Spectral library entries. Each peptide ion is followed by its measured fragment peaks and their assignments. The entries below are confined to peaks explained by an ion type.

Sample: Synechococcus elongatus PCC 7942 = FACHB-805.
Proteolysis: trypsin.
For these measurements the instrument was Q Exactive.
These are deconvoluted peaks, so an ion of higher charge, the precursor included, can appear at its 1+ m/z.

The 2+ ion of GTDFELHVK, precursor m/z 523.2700
'141.066': 100 = b2-H2O,
'131.082': 84 = a2,
'110.072': 63 = H immonium,
'256.093': 61 = b3-H2O,
'887.465': 60 = y7,
'159.076': 53 = b2,
'120.081': 50 = F immonium,
'383.241': 48 = y3,
'772.435': 46 = y6,
'235.108': 41 = int. DF-CO,
'496.324': 41 = y4,
'625.368': 31 = y5,
'237.134': 31 = int. HV,
'147.113': 28 = y1,
'380.193': 24 = int. ELH,
'246.181': 23 = y2,
'130.086': 22 = y1-NH3,
'251.149': 21 = int. LH,
'129.102': 20 = y1-H2O,
'209.140': 17 = int. HV-CO,
'392.144': 15 = int. DFE,
'274.103': 15 = b3,
'263.101': 14 = int. DF,
'217.082': 13 = int. TD,
'199.071': 11 = int. TD-H2O,
'350.217': 11 = int. LHV,
'527.265': 10 = int. FELH,
'607.356': 5 = y5-H2O,
'189.086': 4 = int. TD-CO
Conf.: 0.99

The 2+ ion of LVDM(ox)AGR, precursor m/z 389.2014
'185.165': 100 = a2,
'501.241': 91 = y5-CH4SO,
'565.239': 66 = y5,
'386.214': 25 = y4-CH4SO,
'600.308': 21 = y6-CH4SO,
'664.307': 16 = y6,
'213.160': 13 = b2,
'450.212': 13 = y4,
'175.119': 12 = y1,
'303.176': 10 = y3,
'232.140': 6 = y2,
'286.151': 6 = y3-NH3,
'158.092': 5 = y1-NH3,
'112.087': 3 = R-NH3 immonium,
'263.069': 2 = int. DM(ox),
'328.187': 2 = b3,
'334.107': 2 = int. DM(ox)A,
'215.115': 1 = y2-NH3
Conf.: 0.99

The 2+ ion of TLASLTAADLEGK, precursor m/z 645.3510
'187.144': 100 = a2,
'215.139': 56 = b2,
'1075.560': 37 = y11,
'804.408': 28 = y8,
'1004.520': 12 = y10,
'632.324': 12 = y6,
'286.176': 9 = b3,
'917.488': 8 = y9,
'703.363': 7 = y7,
'333.176': 6 = y3,
'204.135': 6 = y2,
'355.199': 5 = b4-H2O,
'373.210': 5 = b4,
'446.262': 5 = y4,
'129.102': 3 = y1-H2O,
'159.077': 3 = int. AS,
'201.124': 3 = int. SL,
'315.167': 2 = y3-H2O,
'147.114': 2 = y1,
'561.291': 2 = y5,
'143.081': 1 = int. AA
Conf.: 0.99

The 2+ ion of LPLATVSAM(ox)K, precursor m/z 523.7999
'183.149': 100 = a2,
'211.144': 70 = b2,
'723.374': 42 = y7,
'836.451': 34 = y8,
'659.371': 31 = y7-CH4SO,
'282.181': 20 = int. PLA,
'452.216': 19 = y4,
'129.102': 16 = y1-H2O,
'652.331': 15 = y6,
'294.149': 13 = y2,
'147.113': 13 = y1,
'933.510': 11 = y9,
'388.217': 8 = y4-CH4SO,
'588.337': 7 = y6-CH4SO,
'487.285': 6 = y5-CH4SO,
'130.086': 5 = y1-NH3,
'551.287': 5 = y5,
'383.231': 5 = int. PLAT,
'230.150': 4 = y2-CH4SO,
'395.264': 4 = b4
Conf.: 0.99

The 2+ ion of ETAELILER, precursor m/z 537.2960
'530.329': 100 = y4,
'417.245': 100 = y3,
'643.413': 99 = y5,
'843.496': 71 = y7,
'175.119': 61 = y1,
'772.456': 46 = y6,
'413.168': 37 = b4-H2O,
'213.087': 35 = b2-H2O,
'284.125': 25 = b3-H2O,
'203.103': 21 = a2,
'304.162': 20 = y2,
'754.446': 19 = y6-H2O,
'314.171': 17 = int. AEL,
'231.098': 14 = b2,
'526.252': 6 = b5-H2O,
'158.093': 6 = y1-NH3,
'356.218': 3 = int. ELI
Conf.: 0.99